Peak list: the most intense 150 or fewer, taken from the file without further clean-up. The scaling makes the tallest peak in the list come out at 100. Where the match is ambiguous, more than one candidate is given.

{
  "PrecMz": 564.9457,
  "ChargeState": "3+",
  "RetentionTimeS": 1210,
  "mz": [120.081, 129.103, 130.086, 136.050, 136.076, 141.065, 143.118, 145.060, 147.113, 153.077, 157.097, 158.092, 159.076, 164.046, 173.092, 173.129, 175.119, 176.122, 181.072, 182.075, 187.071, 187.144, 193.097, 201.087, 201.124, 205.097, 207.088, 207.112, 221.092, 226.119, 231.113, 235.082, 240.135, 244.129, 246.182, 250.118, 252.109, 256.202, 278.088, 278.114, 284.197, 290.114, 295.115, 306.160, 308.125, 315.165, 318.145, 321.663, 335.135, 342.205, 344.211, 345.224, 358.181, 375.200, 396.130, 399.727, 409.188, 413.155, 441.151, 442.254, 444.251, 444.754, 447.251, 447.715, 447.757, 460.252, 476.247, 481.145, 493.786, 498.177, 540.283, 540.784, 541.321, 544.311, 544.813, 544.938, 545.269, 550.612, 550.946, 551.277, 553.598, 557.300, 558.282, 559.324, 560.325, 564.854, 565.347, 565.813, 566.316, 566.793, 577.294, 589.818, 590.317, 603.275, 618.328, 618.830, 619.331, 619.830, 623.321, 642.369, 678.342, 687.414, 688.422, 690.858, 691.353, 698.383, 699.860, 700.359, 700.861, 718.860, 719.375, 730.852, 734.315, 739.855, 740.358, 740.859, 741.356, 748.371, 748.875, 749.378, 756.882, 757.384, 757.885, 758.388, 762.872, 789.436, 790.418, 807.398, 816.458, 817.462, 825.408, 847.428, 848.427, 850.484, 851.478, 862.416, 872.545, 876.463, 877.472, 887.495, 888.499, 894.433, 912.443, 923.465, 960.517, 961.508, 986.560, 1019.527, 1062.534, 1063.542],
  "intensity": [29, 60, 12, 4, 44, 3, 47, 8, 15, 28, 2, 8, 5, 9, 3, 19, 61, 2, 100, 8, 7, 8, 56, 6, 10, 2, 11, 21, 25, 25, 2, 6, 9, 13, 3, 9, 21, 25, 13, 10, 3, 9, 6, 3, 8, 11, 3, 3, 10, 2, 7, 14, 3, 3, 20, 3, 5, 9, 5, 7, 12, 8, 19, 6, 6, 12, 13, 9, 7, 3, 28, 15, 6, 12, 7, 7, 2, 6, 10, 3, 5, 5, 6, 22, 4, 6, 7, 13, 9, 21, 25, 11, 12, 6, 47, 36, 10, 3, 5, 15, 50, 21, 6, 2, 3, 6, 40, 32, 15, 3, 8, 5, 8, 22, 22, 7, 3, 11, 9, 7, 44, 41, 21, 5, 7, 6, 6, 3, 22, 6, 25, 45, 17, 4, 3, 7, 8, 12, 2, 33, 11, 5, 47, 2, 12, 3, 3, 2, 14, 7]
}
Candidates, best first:
1. [Carbamyl]-HNYGVGESFTVQRR | firm, 99%
Mods: carbamylation on the N-terminus | Intensity explained: 40% | Backbone bonds with an ion: 7 of 13
Labelled peaks: Imm-F 120.08 | Imm-Y 136.08 | a1+ 153.08 | y1-NH3+ 158.09 | y1+ 175.12 | y1+ iso1 176.12 | b1+ 181.07 | b1+ iso1 182.08 | b2-NH3+ 278.09 | b2+ 295.12 | int. NYG 335.14 | b3-NH3+ 441.15 | y3-NH3+ 442.25 | y7++ 447.25 | int. FTVQ 476.25 | b4-NH3+ 498.18 | y9++ 540.28 | y9++ iso1 540.78 | y4-NH3+ 541.32 | y10++ 589.82 | y10++ iso1 590.32 | y11++ 618.33 | y11++ iso1 618.83 | y11++ iso2 619.33 | y11++ iso3 619.83 | y5-NH3+ 642.37 | y12-H2O++ 690.86 | y12-NH3++ 691.35 | y12++ 699.86 | y12++ iso1 700.36 | y12++ iso2 700.86 | y13-NH3++ 748.37 | y13-NH3++ iso1 748.88 | y13-NH3++ iso2 749.38 | y13++ 756.88 | y13++ iso1 757.38 | y13++ iso2 757.89 | y13++ iso3 758.39 | y6-NH3+ 789.44 | y7-NH3+ 876.46 | y7-NH3+ iso1 877.47 | y9-NH3+ 1062.53 | y9-NH3+ iso1 1063.54

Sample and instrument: The sample was taken from Homo sapiens. Experimental condition: material: lung tissue; clinical group: lung squamous cell carcinoma tumor; method: label-free LC-MS/MS, Q Exactive, basic reversed-phase fractionation; fraction: bRPLC fraction 03. Proteins were proteolysed with trypsin. The fragmentation method was HCD.